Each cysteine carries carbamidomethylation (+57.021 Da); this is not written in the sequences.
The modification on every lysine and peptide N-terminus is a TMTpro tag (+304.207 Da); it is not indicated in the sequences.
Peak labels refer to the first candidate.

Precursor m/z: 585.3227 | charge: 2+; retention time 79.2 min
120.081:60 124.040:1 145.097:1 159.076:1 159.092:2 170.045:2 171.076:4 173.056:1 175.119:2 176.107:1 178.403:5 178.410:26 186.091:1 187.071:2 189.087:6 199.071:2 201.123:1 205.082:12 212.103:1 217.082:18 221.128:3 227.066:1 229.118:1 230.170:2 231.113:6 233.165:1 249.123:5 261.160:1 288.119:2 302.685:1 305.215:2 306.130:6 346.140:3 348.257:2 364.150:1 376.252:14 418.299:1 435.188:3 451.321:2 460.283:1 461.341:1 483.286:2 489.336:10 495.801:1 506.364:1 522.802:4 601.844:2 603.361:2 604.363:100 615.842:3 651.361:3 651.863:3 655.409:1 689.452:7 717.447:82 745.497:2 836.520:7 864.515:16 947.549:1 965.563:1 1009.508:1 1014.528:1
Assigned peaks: y2 205.082; y3 306.130; b1 376.252; b2 489.336; b3 604.363; b4 717.447; b5 864.515; b6 965.563; y2-H2O 187.071; y3-H2O 288.119; y4-H2O 435.188; b6-H2O 947.549; a1 348.257; a2 461.341; a4 689.452; a5 836.520; int. TD-CO 189.087; int. TD-H2O 199.071; int. ID-CO 201.123; int. TD 217.082; int. FT-CO 221.128; int. ID 229.118; int. FT-H2O 231.113; int. LF-CO 233.165; int. FT 249.123; int. LF 261.160; int. FTD-H2O 346.140; int. FTD 364.150; imm(F) 120.081; intact tag 305.215
Rank 1: AIDLFTDA, confident, 99%
Elemental formula: C47[13C]7H85N9[15N]2O17
Precursor mass error: +0.7 ppm
Backbone bonds with an ion: 6 of 7
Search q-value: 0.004
Measured neutral mass: 1168.631 Da

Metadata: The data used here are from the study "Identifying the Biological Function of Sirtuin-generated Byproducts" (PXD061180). Taxonomy: Homo sapiens. The sample: strain: HCT116; material: cell lysate; extract: soluble fraction after 48-58 °C heat gradient; multiplexed treatments: water control, O-acetyl-ADP-ribose, ADP-ribose, nicotinamide, NAD, AMP (1 mM each). Proteolysis: trypsin. Instrument: Orbitrap Fusion Lumos, HCD.